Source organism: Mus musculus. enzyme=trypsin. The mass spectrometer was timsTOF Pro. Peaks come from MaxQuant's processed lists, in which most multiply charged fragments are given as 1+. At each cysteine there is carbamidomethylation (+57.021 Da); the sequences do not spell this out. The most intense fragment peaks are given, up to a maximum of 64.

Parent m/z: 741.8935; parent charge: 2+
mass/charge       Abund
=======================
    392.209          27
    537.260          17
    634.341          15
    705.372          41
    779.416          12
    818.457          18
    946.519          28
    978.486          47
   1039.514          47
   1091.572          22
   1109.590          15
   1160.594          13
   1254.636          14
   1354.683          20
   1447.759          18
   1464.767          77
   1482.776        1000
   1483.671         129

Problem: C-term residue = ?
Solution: Lysine, i.e. K.

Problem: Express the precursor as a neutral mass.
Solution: In daltons, 1481.772, from (m/z − 1.00728) × 2.

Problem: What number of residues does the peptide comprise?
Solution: Peptide length = 15 residues.

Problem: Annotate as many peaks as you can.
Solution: y4 at 392.21 | b5 at 537.26 | y6 at 634.34 | y7 at 705.37 | y8 at 818.46 | y10 at 946.52 | b10 at 978.49 | b11 at 1091.57 | y11 at 1109.59 | b12-H2O at 1160.59 | y14 at 1354.68 | p at 1482.78

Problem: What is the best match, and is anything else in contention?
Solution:
#1 KTGSYGALAEISASK (confidence 0.99)

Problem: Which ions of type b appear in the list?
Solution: b5, b10 and b11.

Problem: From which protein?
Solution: Protein phosphatase 1 regulatory subunit 12A (Ppp1r12a, Q9DBR7), residues 442 to 456.

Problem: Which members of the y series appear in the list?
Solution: y4, y6, y7, y8, y10, y11 and y14.

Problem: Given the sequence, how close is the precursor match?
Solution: Taking 741.8936 as the calculated m/z, the error equals -0.1 ppm.